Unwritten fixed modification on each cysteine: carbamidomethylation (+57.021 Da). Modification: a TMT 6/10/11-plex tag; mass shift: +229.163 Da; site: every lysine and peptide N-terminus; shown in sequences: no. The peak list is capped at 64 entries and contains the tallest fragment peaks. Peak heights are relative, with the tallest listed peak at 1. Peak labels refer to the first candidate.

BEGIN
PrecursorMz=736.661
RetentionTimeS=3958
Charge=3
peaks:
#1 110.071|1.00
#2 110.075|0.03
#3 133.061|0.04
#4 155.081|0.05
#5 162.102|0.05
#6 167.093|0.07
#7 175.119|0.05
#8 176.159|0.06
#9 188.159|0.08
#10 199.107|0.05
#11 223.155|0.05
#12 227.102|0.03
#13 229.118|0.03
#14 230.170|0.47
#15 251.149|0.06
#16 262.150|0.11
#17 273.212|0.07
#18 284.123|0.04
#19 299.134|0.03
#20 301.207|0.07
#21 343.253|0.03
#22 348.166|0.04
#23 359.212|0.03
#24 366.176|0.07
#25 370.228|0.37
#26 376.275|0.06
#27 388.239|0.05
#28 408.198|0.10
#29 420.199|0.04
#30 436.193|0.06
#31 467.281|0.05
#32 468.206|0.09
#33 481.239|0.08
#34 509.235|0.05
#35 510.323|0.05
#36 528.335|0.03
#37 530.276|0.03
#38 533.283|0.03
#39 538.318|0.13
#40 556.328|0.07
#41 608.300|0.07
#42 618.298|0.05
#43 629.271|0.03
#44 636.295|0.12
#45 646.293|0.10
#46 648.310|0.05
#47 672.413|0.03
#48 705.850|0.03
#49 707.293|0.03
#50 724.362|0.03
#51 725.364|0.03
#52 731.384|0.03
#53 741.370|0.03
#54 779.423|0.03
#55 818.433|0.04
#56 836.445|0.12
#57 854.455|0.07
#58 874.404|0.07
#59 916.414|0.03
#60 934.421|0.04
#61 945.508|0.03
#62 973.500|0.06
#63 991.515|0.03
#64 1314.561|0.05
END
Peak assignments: 133.061 = y1 | 629.271 = y5 | 301.207 = b1 | 468.206 = b2 | 636.295 = b4 | 934.421 = b8 | 1314.561 = y13-NH3 | 370.228 = b2-H3PO4 | 467.281 = b3-H3PO4 | 538.318 = b4-H3PO4 | 779.423 = b7-H3PO4 | 836.445 = b8-H3PO4 | 916.414 = b8-H2O | 973.500 = b9-H3PO4 | 705.850 = b14-H3PO4 2+ | 741.370 = b15-H3PO4 2+ | 273.212 = a1 | 608.300 = a4 | 155.081 = internal PG | 199.107 = internal PE-CO | 223.155 = internal HL-CO | 227.102 = internal PE | 229.118 = internal LD | 251.149 = internal HL | 284.123 = internal PEG | 299.134 = internal PGSG | 366.176 = internal HLD | 436.193 = internal PGSGH | 509.235 = internal PEGPGA | 110.071 = immonium H | 230.170 = whole tag
Putative peptide: AS[Phospho]PAPGSGHPEGPGAHLDMN
Posterior probability: 99%
Alternatives: n/a
Modified residues: phosphorylation on S2; Formula: C87[13C]4H140N26[15N]O33PS; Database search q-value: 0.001; From protein: Mitochondrial import receptor subunit TOM70 (TOMM70, O94826); Position in protein: 90-109; Protein's organism: Homo sapiens; Cleavage: one end was not made by the enzyme

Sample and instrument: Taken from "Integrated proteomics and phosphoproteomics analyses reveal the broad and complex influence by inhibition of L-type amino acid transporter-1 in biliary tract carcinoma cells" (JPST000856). Sample: Homo sapiens. Sample details: strain: KKU-213; material: biliary tract cancer cells; extract: whole proteome. Digestion enzyme: trypsin. The spectra were recorded on Q Exactive.